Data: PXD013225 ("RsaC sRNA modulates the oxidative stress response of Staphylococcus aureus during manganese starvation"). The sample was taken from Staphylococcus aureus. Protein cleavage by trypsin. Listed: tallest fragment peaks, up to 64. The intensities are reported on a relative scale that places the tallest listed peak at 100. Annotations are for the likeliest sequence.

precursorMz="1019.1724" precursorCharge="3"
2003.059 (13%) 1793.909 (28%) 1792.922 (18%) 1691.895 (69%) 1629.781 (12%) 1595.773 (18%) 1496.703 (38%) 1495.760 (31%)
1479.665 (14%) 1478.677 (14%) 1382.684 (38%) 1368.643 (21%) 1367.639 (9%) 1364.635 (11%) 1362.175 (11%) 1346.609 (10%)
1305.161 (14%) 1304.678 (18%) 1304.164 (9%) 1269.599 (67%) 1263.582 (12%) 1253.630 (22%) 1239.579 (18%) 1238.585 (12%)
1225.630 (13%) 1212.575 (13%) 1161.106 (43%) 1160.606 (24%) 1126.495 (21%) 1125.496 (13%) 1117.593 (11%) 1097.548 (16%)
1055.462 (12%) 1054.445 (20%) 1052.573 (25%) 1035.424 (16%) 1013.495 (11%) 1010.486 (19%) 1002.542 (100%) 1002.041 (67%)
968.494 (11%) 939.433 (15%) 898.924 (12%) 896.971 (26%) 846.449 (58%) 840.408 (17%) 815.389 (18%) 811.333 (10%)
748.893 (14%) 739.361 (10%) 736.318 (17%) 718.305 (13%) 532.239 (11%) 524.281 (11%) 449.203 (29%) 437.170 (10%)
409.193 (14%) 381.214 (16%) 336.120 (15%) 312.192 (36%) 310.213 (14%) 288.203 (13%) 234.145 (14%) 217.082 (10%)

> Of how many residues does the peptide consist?
28 residues long.

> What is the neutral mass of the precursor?
3054.495 Da, calculated as (m/z − 1.00728) × 3.

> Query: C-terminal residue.
Lysine [K].

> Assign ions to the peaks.
y2+	234.145
y3+	381.214
y6+	739.361
y7+	840.408
y8+	968.494
y9+	1097.548
y10+	1212.575
y11+	1269.599
y12+	1382.684
y13+	1495.760
y15+	1691.895
y15++	846.449
y16+	1792.922
y16++	896.971
y18+	2003.059
y18++	1002.041
y19++	1052.573
y21++	1160.606
y23++	1253.630
y24++	1304.164
b4+	449.203
b7+	736.318
b12+	1263.582
b13+	1364.635
b5-H2O+	532.239
b7-H2O+	718.305
b10-H2O+	1035.424
b13-H2O+	1346.609
precursor-NH3+++	1013.495
DT internal	217.082
PVI internal	310.213
TPI internal	312.192
GYD internal	336.120
GYDT internal	437.170
y18++ isotope	1002.542
y21++ isotope	1161.106

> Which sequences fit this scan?
* LGYDTGESETPITPVIIGDEKTTQEFSK [secure]
Likely also present: AGINSVQELADKSEADMMK/2 at m/z 1018.98, with y3+ 409.193, y7+ 811.333, y8+ 939.433, y10+ 1125.496, y11+ 1238.585